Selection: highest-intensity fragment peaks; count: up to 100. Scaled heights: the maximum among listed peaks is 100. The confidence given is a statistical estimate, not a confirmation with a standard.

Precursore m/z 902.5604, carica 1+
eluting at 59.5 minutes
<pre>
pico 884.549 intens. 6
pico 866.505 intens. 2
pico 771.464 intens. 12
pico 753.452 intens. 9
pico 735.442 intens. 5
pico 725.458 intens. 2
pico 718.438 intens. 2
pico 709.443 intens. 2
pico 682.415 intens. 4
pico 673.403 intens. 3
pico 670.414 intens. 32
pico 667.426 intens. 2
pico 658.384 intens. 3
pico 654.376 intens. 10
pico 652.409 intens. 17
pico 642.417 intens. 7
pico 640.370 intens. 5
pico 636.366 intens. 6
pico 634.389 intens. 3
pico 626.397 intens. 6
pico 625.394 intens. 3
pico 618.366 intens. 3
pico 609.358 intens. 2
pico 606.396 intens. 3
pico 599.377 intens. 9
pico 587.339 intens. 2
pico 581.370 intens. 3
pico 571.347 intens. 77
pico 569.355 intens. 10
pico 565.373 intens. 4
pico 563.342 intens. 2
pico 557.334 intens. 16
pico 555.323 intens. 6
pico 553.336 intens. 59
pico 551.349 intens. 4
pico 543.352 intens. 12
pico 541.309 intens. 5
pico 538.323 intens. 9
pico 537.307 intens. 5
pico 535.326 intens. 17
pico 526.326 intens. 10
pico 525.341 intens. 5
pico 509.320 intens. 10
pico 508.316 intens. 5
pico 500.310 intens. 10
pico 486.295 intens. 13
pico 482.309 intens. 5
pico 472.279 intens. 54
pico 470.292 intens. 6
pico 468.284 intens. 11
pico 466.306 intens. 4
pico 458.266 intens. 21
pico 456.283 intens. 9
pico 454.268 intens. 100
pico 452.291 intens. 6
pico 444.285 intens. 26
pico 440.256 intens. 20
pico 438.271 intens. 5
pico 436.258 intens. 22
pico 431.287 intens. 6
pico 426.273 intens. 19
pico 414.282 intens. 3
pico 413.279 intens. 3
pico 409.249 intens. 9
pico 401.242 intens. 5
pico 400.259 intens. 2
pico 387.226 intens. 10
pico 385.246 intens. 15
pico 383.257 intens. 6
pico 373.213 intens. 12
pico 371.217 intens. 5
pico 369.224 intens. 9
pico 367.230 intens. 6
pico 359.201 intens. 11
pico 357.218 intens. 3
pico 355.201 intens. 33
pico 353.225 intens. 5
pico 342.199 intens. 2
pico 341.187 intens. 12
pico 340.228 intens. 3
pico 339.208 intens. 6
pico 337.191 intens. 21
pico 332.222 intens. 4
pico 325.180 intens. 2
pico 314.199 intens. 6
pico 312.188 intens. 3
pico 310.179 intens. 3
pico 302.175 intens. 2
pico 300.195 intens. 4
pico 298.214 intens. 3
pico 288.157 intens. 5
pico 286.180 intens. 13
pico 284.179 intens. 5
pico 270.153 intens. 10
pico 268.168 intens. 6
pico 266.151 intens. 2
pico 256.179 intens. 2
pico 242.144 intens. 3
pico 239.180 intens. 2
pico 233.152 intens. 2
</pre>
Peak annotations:
y2 233.152
b3 286.180
internal TSV 288.157
internal VVV 298.214
internal VVT 300.195
internal LTS 302.175
y3 332.222
b4-H2O 355.201
b4 373.213
internal SVVV 385.246
internal TSVV 387.226
internal LTSV 401.242
y4-H2O 413.279
y4 431.287
a5 444.285
b5-H2O 454.268
b5 472.279
a6 543.352
b6-H2O 553.336
b6 571.347
y6-H2O 599.377
a7 642.417
b7-H2O 652.409
b7 670.414
y7 718.438
b8-H2O 753.452
b8 771.464
precursor-H2O 884.549
Hits:
- ALTSVVVTL (0.99)
Formula: C41H75N9O13 | Monoisotopic mass: 901.5484 Da | Error: +5.2 ppm | Bonds covered: 7 of 8 | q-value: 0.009 | Neutral mass: 901.553 Da

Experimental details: The sample derives from Homo sapiens. Islets lysed by bead beating in IGEPAL buffer; HLA-I complexes immunoprecipitated with W6/32 beads, peptides acid-eluted, 5 kDa filtered, C18 cleaned; nanoElute Aurora C18 60 min gradient on timsTOF SCP, DDA-PASEF. Sample conditions: material: pancreatic islets; clinical group: non-diabetic donor; treatment: none (untreated); extract: HLA class I-bound peptides (W6/32 immunoprecipitation). Protease treatment was omitted before the peptides were measured. Spectrometer: timsTOF SCP.